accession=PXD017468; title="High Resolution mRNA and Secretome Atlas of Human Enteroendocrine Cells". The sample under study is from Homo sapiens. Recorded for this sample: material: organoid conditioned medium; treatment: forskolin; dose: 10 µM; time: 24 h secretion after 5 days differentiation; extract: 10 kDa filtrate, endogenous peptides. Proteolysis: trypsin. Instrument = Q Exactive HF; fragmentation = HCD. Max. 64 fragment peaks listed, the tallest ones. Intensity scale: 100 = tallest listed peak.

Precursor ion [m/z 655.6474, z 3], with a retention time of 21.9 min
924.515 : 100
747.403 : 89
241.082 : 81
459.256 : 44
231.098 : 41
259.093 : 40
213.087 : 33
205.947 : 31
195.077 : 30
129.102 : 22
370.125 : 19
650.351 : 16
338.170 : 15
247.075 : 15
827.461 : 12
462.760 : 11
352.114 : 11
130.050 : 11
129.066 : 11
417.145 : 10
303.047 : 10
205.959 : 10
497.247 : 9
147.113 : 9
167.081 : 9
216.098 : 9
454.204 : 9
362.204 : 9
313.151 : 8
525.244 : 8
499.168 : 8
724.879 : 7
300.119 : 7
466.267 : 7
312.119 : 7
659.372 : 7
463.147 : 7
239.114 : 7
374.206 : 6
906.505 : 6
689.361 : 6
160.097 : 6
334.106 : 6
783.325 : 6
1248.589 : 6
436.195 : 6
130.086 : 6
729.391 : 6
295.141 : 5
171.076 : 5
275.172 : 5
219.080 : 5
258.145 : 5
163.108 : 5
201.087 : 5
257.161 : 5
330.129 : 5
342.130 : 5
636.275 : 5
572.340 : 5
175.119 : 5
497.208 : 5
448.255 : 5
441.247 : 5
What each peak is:
y9 924.515
b2-H2O 241.082
y4 459.256
a2 231.098
b2 259.093
y1-H2O 129.102
b3-H2O 370.125
y8 827.461
y9 2+ 462.760
y1 147.113
int. TN 216.098
int. TNTH 454.204
y3 362.204
int. PSQ 313.151
b4-H2O 499.168
y14 2+ 724.879
int. PPASL 466.267
int. EEA-H2O 312.119
y6 659.372
int. TH 239.114
y9-H2O 906.505
y13 2+ 689.361
y1-NH3 130.086
int. PSQ-H2O 295.141
y2 275.172
y2-NH3 258.145
int. EA 201.087
y2-H2O 257.161
int. EEA 330.129
y5 572.340
y4-H2O 441.247
First choice: EEEEATNTHPPASLPSQK
Posterior probability: 0.99
PTMs: none | Chemical formula: C82H129N23O33 | Bonds covered: 11 of 17 | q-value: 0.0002 | From protein: Chromogranin-A (CHGA, P10645) | Termini: one end was not made by the enzyme | Stretches of unproven order: T6-H9, P11-A12